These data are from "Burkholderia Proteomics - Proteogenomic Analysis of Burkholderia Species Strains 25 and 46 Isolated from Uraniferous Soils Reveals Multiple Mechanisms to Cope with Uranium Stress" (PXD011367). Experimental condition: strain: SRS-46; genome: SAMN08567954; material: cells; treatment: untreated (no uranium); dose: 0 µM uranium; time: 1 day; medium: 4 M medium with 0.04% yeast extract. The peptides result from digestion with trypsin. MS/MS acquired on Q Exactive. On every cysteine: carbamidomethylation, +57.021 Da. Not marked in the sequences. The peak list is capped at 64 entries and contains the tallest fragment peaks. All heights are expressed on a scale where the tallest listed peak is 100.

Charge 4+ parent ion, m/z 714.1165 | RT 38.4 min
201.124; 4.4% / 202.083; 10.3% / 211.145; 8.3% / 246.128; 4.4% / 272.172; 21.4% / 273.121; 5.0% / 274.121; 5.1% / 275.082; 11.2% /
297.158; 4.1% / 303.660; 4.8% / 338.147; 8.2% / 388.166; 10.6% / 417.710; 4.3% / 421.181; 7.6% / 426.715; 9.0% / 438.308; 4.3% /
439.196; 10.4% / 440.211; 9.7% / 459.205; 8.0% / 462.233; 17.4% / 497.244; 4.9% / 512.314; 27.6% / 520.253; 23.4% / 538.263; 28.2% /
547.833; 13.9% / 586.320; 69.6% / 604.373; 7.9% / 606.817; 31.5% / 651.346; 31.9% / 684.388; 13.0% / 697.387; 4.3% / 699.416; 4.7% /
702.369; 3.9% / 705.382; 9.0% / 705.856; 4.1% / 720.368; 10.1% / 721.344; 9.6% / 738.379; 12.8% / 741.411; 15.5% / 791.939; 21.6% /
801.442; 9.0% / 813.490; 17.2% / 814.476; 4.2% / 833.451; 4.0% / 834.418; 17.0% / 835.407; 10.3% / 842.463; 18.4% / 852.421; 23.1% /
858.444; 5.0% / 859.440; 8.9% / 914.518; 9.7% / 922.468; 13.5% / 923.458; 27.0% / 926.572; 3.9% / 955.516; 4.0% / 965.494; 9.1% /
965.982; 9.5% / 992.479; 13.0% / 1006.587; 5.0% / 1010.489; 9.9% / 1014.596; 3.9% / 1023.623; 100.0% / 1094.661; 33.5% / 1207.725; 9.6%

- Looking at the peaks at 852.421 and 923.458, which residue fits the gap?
  A gap of 71.037 fits alanine (A), residue mass 71.037.

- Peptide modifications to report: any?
  The answer is no.

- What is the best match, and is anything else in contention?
  1) AEHTVISNASCTTNCLAPLVKPLNDK, probability 0.99

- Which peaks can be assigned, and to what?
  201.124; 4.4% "internal TV" / 202.083; 10.3% "internal SN" / 211.145; 8.3% "internal PL" / 246.128; 4.4% "internal CL-CO" / 272.172; 21.4% "unassigned" / 273.121; 5.0% "internal SNA" / 274.121; 5.1% "internal CL" / 275.082; 11.2% "internal NC" /
297.158; 4.1% "unassigned" / 303.660; 4.8% "unassigned" / 338.147; 8.2% "b3" / 388.166; 10.6% "internal NCL" / 417.710; 4.3% "b8-H2O++" / 421.181; 7.6% "b4-H2O" / 426.715; 9.0% "b8++" / 438.308; 4.3% "internal PLVK" /
439.196; 10.4% "b4" / 440.211; 9.7% "internal PLND" / 459.205; 8.0% "internal NCLA" / 462.233; 17.4% "b9++" / 497.244; 4.9% "unassigned" / 512.314; 27.6% "y9++" / 520.253; 23.4% "b5-H2O" / 538.263; 28.2% "b5" /
547.833; 13.9% "y10++" / 586.320; 69.6% "y5" / 604.373; 7.9% "y11++" / 606.817; 31.5% "unassigned" / 651.346; 31.9% "b6" / 684.388; 13.0% "y12++" / 697.387; 4.3% "y6-NH3" / 699.416; 4.7% "unassigned" /
702.369; 3.9% "unassigned" / 705.382; 9.0% "unassigned" / 705.856; 4.1% "unassigned" / 720.368; 10.1% "b7-H2O" / 721.344; 9.6% "unassigned" / 738.379; 12.8% "b7" / 741.411; 15.5% "y13++" / 791.939; 21.6% "y14++" /
801.442; 9.0% "unassigned" / 813.490; 17.2% "y7" / 814.476; 4.2% "unassigned" / 833.451; 4.0% "y15-H2O++" / 834.418; 17.0% "b8-H2O" / 835.407; 10.3% "unassigned" / 842.463; 18.4% "y15++" / 852.421; 23.1% "b8" /
858.444; 5.0% "unassigned" / 859.440; 8.9% "unassigned" / 914.518; 9.7% "unassigned" / 922.468; 13.5% "y16++" / 923.458; 27.0% "b9" / 926.572; 3.9% "y8" / 955.516; 4.0% "unassigned" / 965.494; 9.1% "unassigned" /
965.982; 9.5% "y17++" / 992.479; 13.0% "b10-H2O" / 1006.587; 5.0% "y9-NH3" / 1010.489; 9.9% "b10" / 1014.596; 3.9% "unassigned" / 1023.623; 100.0% "y9" / 1094.661; 33.5% "y10" / 1207.725; 9.6% "unassigned"

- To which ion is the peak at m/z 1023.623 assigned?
  Assignment for m/z 1023.623: y9, i.e. the last 9 residues (PLVKPLNDK), charge 1+.

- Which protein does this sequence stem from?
  Glyceraldehyde-3-phosphate dehydrogenase (gap, A0AA89CHA6, Burkholderia cepacia), residues 145 to 170 (other genes whose proteins hold it: 3).

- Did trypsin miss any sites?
  None.

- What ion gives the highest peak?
  The signal at m/z 1023.623 corresponds to y9, namely the last 9 residues (PLVKPLNDK), charge 1+.